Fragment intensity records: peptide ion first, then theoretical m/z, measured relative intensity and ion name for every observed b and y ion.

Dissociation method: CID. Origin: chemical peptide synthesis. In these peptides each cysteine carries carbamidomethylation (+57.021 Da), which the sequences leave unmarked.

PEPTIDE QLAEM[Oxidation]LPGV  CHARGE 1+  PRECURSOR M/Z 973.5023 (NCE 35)
<peaks>
- 385.245 40 <y4>
- 442.230 10 <b4>
- 532.280 30 <y5>
- 589.265 90 <b5>
- 661.323 30 <y6>
- 702.349 1000 <b6>
- 732.360 50 <y7>
- 799.402 50 <b7>
- 856.423 160 <b8>
</peaks>

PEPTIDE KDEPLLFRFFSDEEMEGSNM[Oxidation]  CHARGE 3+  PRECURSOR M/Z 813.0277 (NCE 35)
<peaks>
- 280.096 40 <y2>
- 367.128 20 <y3>
- 373.172 20 <b3>
- 424.150 80 <y4>
- 500.285 90 <b8(2+)>
- 553.192 80 <y5>
- 573.819 60 <b9(2+)>
- 583.309 40 <b5>
- 647.353 400 <b10(2+)>
- 684.233 130 <y6>
- 690.869 230 <b11(2+)>
- 696.393 230 <b6>
- 748.383 310 <b12(2+)>
- 797.811 90 <y13(2+)>
- 843.461 40 <b7>
- 871.345 90 <y14(2+)>
- 877.425 530 <b14(2+)>
- 927.887 30 <y15(2+)>
- 942.318 70 <y8>
- 942.945 590 <b15(2+)>
- 984.429 30 <y16(2+)>
- 999.562 40 <b8>
- 1007.467 1000 <b16(2+)>
- 1032.956 50 <y17(2+)>
- 1035.978 290 <b17(2+)>
- 1057.345 50 <y9>
- 1079.494 520 <b18(2+)>
- 1097.477 20 <y18(2+)>
- 1136.515 760 <b19(2+)>
- 1144.377 830 <y10>
- 1146.631 190 <b9>
- 1154.990 50 <y19(2+)>
- 1291.445 20 <y11>
- 1438.514 10 <y12>
</peaks>

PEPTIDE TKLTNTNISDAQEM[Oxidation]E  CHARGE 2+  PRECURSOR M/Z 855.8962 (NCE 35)
<peaks>
- 295.096 140 <y2>
- 343.234 30 <b3>
- 387.211 10 <b7(2+)>
- 424.138 150 <y3>
- 444.282 100 <b4>
- 544.783 20 <b10(2+)>
- 552.197 130 <y4>
- 558.325 60 <b5>
- 580.301 10 <b11(2+)>
- 623.234 210 <y5>
- 644.331 30 <b12(2+)>
- 659.372 110 <b6>
- 708.852 60 <b13(2+)>
- 738.261 200 <y6>
- 773.415 520 <b7>
- 782.370 340 <b14(2+)>
- 805.372 20 <y14(2+)>
- 825.293 1000 <y7>
- 886.499 870 <b8>
- 938.377 200 <y8>
- 973.531 270 <b9>
- 1052.420 150 <y9>
- 1088.558 380 <b10>
- 1153.468 130 <y10>
- 1159.595 320 <b11>
- 1267.511 110 <y11>
- 1287.654 430 <b12>
- 1368.558 60 <y12>
- 1416.697 320 <b13>
- 1481.642 100 <y13>
</peaks>

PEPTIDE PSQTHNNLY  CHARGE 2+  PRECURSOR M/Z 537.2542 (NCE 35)
<peaks>
- 182.081 40 <y1>
- 185.092 10 <b2>
- 295.165 80 <y2>
- 313.151 20 <b3>
- 333.154 20 <b6(2+)>
- 390.175 530 <b7(2+)>
- 409.208 20 <y3>
- 414.198 30 <b4>
- 446.717 1000 <b8(2+)>
- 488.728 10 <y8(2+)>
- 523.251 30 <y4>
- 551.257 80 <b5>
- 660.310 60 <y5>
- 665.300 60 <b6>
- 761.358 60 <y6>
- 779.343 150 <b7>
- 889.416 40 <y7>
- 892.427 90 <b8>
- 976.448 40 <y8>
</peaks>

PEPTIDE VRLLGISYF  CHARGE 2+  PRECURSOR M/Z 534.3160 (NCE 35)
<peaks>
- 166.086 110 <y1>
- 256.177 30 <b2>
- 329.150 180 <y2>
- 369.261 50 <b3>
- 370.245 20 <b7(2+)>
- 416.182 340 <y3>
- 451.777 250 <b8(2+)>
- 482.345 160 <b4>
- 484.782 20 <y8(2+)>
- 539.366 10 <b5>
- 586.287 70 <y5>
- 652.450 1000 <b6>
- 699.371 30 <y6>
- 739.482 300 <b7>
- 812.455 60 <y7>
- 902.546 520 <b8>
</peaks>

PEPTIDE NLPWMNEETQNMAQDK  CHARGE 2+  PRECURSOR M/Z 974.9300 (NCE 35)
<peaks>
- 461.235 20 <y4>
- 592.276 10 <y5>
- 642.307 10 <b5>
- 706.319 30 <y6>
- 834.377 20 <y7>
- 861.367 1000 <y14(2+)>
- 917.909 30 <y15(2+)>
- 935.425 40 <y8>
- 1064.468 30 <y9>
- 1193.510 20 <y10>
- 1243.541 10 <b10>
- 1307.553 60 <y11>
- 1438.594 40 <y12>
- 1488.625 20 <b12>
- 1721.726 20 <y14>
</peaks>

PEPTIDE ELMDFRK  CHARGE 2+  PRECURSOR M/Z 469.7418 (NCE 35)
<peaks>
- 147.113 40 <y1>
- 243.134 250 <b2>
- 283.158 30 <y4(2+)>
- 303.214 100 <y2>
- 348.679 440 <y5(2+)>
- 374.174 20 <b3>
- 405.221 570 <y6(2+)>
- 450.282 830 <y3>
- 489.201 100 <b4>
- 565.309 590 <y4>
- 696.350 1000 <y5>
- 792.371 180 <b6>
- 809.434 10 <y6>
</peaks>

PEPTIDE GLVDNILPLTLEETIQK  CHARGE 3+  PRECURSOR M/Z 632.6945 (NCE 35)
<peaks>
- 245.155 21 <y4(2+)>
- 270.181 83 <b3>
- 275.171 62 <y2>
- 374.198 62 <y6(2+)>
- 385.208 208 <b4>
- 388.255 146 <y3>
- 430.740 167 <y7(2+)>
- 481.264 167 <y8(2+)>
- 489.303 271 <y4>
- 499.251 104 <b5>
- 537.806 83 <y9(2+)>
- 586.332 1000 <y10(2+)>
- 612.335 646 <b6>
- 618.346 646 <y5>
- 642.874 250 <y11(2+)>
- 699.416 62 <y12(2+)>
- 725.419 417 <b7>
- 747.388 708 <y6>
- 756.438 125 <y13(2+)>
- 813.951 146 <y14(2+)>
- 822.472 62 <b8>
- 860.472 167 <y7>
- 863.485 396 <y15(2+)>
- 920.027 42 <y16(2+)>
- 935.556 146 <b9>
- 961.520 125 <y8>
- 1036.604 167 <b10>
- 1074.604 21 <y9>
- 1149.688 21 <b11>
- 1171.657 146 <y10>
</peaks>

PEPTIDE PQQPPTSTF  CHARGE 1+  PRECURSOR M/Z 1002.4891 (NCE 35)
<peaks>
- 354.177 10 <b3>
- 548.283 20 <b5>
- 552.266 40 <y5>
- 649.330 1000 <b6>
- 736.362 70 <b7>
- 777.378 60 <y7>
- 837.410 60 <b8>
</peaks>

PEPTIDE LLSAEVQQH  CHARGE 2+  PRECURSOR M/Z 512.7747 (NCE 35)
<peaks>
- 156.077 20 <y1>
- 227.175 300 <b2>
- 284.135 30 <y2>
- 314.207 70 <b3>
- 320.656 10 <y5(2+)>
- 356.175 30 <y6(2+)>
- 385.245 30 <b4>
- 399.691 200 <y7(2+)>
- 412.194 110 <y3>
- 456.233 80 <y8(2+)>
- 613.356 80 <b6>
- 640.305 150 <y5>
- 711.342 130 <y6>
- 741.414 30 <b7>
- 798.374 1000 <y7>
- 869.473 10 <b8>
- 911.458 20 <y8>
</peaks>

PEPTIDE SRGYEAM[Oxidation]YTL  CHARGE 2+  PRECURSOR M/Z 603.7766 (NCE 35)
<peaks>
- 233.150 100 <y2>
- 244.140 10 <b2>
- 396.213 60 <y3>
- 464.225 30 <b4>
- 487.705 120 <b8(2+)>
- 538.229 1000 <b9(2+)>
- 543.248 50 <y4>
- 560.261 20 <y9(2+)>
- 593.268 70 <b5>
- 614.285 30 <y5>
- 664.305 40 <b6>
- 743.328 10 <y6>
- 811.340 180 <b7>
- 963.413 10 <y8>
- 974.404 220 <b8>
- 1075.451 50 <b9>
</peaks>